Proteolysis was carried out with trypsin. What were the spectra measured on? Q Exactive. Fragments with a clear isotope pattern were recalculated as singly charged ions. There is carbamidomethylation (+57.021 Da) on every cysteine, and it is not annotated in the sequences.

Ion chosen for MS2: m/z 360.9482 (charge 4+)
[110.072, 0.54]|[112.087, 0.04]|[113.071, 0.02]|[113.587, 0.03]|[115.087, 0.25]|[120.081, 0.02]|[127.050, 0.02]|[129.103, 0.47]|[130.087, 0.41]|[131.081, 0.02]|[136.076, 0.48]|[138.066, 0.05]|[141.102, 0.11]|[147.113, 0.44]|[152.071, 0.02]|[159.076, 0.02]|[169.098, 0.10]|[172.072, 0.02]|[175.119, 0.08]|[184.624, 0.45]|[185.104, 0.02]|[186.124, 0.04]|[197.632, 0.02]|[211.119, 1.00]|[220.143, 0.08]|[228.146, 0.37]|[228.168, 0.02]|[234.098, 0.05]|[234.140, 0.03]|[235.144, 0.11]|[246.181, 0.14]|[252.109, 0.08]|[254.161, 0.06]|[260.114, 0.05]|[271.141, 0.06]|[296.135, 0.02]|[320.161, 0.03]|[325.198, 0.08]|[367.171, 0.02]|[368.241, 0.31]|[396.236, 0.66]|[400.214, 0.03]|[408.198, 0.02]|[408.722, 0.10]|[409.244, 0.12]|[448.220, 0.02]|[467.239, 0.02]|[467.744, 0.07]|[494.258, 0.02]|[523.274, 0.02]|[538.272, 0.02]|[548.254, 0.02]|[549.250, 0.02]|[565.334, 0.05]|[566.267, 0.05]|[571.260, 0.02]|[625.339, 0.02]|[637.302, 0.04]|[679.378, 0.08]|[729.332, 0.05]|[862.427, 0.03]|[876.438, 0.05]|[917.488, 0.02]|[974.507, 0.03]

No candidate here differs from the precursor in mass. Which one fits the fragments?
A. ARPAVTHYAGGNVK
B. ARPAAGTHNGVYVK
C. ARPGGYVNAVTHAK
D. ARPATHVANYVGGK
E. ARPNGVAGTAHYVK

B

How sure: 99%
Peak annotations: 147.11 (y1), 246.18 (y2), 409.24 (y3), 565.33 (y5), 679.38 (y6), 408.72 (y7(2+)), 917.49 (y8), 974.51 (y9), 523.27 (y10(2+)), 228.15 (b2), 325.20 (b3), 396.24 (b4), 234.14 (b5(2+)), 625.34 (b7), 876.44 (b9), 467.24 (b10(2+)), 129.10 (y1-H2O), 130.09 (y1-NH3), 211.12 (b2-NH3), 368.24 (a4), 131.08 (int(GT-CO)), 141.10 (int(PA-CO)), 159.08 (int(GT)), 169.10 (int(PA)), 172.07 (int(NG)), 252.11 (int(HN)), 254.16 (int(RP)), 271.14 (int(NGV)), 296.14 (int(GTH)), 320.16 (int(GVY)), 367.17 (int(AGTH)), 408.20 (int(HNGV)), 110.07 (imm(H)), 112.09 (imm(R-NH3)), 136.08 (imm(Y))